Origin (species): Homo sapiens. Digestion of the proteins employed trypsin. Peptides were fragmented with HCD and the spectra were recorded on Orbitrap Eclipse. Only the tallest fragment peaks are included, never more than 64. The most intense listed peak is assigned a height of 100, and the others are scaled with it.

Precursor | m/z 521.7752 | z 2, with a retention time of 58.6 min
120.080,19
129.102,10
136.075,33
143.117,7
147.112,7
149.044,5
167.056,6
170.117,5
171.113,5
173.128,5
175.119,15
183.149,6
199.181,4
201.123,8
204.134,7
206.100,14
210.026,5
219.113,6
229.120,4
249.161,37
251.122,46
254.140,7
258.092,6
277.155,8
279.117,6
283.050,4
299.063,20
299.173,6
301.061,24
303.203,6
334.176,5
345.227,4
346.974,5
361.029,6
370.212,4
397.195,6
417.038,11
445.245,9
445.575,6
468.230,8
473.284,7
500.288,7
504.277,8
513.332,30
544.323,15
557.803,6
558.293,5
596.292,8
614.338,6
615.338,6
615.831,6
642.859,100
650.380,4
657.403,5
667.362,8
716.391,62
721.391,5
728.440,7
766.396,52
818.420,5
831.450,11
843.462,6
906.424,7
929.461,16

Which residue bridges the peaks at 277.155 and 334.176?
The residue matching the gap of 57.021 is glycine (G), residue mass 57.021.

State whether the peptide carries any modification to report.
None.

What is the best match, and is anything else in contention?
LYGIQAFCK
ID confidence: 0.99
Alternatives: none in contention

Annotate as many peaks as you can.
Imm-F 120.08 | y1-18 129.10 | Imm-Y 136.08 | y1 147.11 | a2 249.16 | b2 277.16 | internal-GIQ 299.17 | b3 334.18 | internal-GIQA 370.21 | y3 397.20 | y4 468.23 | b5-17 558.29 | y5 596.29 | y7 766.40 | y8 929.46

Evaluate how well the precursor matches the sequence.
The theoretical value, m/z 521.7731, yields a relative error of +3.9 ppm.